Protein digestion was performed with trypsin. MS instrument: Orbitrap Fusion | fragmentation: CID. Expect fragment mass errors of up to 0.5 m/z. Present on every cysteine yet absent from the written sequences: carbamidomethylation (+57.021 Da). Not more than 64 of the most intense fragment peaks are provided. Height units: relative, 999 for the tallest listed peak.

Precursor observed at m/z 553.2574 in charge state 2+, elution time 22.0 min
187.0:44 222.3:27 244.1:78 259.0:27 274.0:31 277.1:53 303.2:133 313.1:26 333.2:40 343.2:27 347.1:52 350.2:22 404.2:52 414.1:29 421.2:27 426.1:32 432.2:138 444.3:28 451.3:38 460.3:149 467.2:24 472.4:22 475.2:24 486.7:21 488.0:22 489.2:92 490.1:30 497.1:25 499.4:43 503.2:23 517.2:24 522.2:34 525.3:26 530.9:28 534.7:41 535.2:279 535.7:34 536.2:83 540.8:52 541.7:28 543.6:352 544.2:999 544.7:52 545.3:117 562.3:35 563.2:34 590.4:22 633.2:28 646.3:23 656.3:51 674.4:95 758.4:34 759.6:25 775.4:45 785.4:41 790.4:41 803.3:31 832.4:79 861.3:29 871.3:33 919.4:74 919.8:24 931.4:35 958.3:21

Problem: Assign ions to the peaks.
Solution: b2 187.0, y3 303.2, b4-H2O 313.1, a5 404.2, y4 432.2, y9²⁺ 460.3, precursor-H2O²⁺ 544.2, y5 545.3, a7 646.3, y6 674.4, y7-NH3 758.4, b8-H2O 785.4, b8 803.3, y8 832.4, y9 919.4, b10 931.4

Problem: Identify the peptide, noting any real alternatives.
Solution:
1) GESGTEIEGAR (99%)

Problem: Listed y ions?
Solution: y3, y4, y5, y6, y8 and y9.

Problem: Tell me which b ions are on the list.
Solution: b2, b8 and b10.

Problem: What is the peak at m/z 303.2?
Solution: mz=303.2; ion=y3; description=the last 3 residues (GAR), charge 1+

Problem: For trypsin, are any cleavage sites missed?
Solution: Missed sites: 0.